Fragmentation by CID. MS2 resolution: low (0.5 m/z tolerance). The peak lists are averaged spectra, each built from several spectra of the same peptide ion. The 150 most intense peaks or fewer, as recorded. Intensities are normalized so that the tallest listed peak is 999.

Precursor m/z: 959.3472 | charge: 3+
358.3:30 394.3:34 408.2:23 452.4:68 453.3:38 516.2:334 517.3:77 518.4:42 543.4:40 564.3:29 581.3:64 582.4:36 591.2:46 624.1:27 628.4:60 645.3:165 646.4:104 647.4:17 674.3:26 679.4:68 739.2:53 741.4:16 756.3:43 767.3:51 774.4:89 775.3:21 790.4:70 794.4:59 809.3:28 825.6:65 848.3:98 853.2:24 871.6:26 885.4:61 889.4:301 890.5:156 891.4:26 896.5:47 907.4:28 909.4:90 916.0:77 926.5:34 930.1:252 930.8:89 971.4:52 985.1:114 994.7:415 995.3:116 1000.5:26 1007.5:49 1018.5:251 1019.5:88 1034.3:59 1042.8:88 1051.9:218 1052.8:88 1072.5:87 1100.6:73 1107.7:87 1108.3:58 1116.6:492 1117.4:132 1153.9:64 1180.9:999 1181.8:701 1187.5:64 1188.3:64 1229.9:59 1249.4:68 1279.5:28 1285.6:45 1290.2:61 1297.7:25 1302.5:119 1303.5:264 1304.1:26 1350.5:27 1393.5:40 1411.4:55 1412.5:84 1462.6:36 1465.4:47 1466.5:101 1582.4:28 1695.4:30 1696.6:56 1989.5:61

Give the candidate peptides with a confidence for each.
RYEDDDDYDDYDDYEDEEPM[Oxidation]PR (99%)

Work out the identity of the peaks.
516.2 (y4); 645.3 (y5 +E); 774.4 (y6 +E); 889.4 (y7 +D); 1018.5 (y8 +E); 564.3 (b4); 679.4 (b5 +D); 794.4 (b6 +D); 909.4 (b7 +D); 1072.5 (b8 +Y); 1187.5 (b9 +D); 1302.5 (b10 +D); 848.3 (b13(2+) +YDD); 930.1 (b14(2+) +Y); 994.7 (b15(2+) +E); 1051.9 (b16(2+) +D); 1116.6 (b17(2+) +E); 1180.9 (b18(2+) +E); 628.4 (y5-NH3); 756.3 (y6-H2O); 1000.5 (y8-H2O); 1042.8 (b16-H2O(2+)); 1107.7 (b17-H2O(2+)); 517.3 (y4 iso1); 775.3 (y6 iso1); 890.5 (y7 iso1); 1019.5 (y8 iso1)

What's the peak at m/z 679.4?
m/z 679.4 represents b5, namely the first 5 residues (RYEDD), charge 1+.